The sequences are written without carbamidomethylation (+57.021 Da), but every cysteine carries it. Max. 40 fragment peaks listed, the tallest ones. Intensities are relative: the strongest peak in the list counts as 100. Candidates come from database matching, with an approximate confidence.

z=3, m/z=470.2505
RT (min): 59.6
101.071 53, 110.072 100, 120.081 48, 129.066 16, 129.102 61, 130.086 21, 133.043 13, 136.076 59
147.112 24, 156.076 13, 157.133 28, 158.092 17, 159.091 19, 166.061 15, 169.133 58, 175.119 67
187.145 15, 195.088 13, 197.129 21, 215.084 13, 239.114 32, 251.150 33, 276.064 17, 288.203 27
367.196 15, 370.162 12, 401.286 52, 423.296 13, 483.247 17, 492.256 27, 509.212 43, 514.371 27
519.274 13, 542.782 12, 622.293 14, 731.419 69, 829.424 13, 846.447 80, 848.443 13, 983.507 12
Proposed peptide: GAPVTHN[Deamidated]GCLLLR - confident, 99%
Elemental formula: C60H101N19O18S
Share of listed intensity explained: 57%
Bond coverage: 9 of 12
From protein: Ras-interacting protein 1 (RASIP1, Q5U651)
Residues: 455-467
Order not shown by the fragments: G1-A2, P3-V4, G8-C9
Identified fragments:
mz,ion
175.119,y1
288.203,y2
401.286,y3
514.371,y4
731.419,y6
846.447,y7
983.507,y8
492.256,y8(2+)
542.782,y9(2+)
129.066,b2
158.092,y1-NH3
829.424,y7-NH3
101.071,a2
169.133,internal PV-CO
197.129,internal PV
239.114,internal TH
110.072,Imm-H
133.043,Imm-C(cam)

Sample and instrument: Sample species: Homo sapiens. Experimental condition: strain: HUVEC (primary human umbilical vein endothelial cells); material: endothelial cells; treatment: interleukin 1-beta; extract: cytoplasmic fraction; method: Q Exactive, data-dependent acquisition, label-free. Protein cleavage by trypsin. Fragmented by HCD.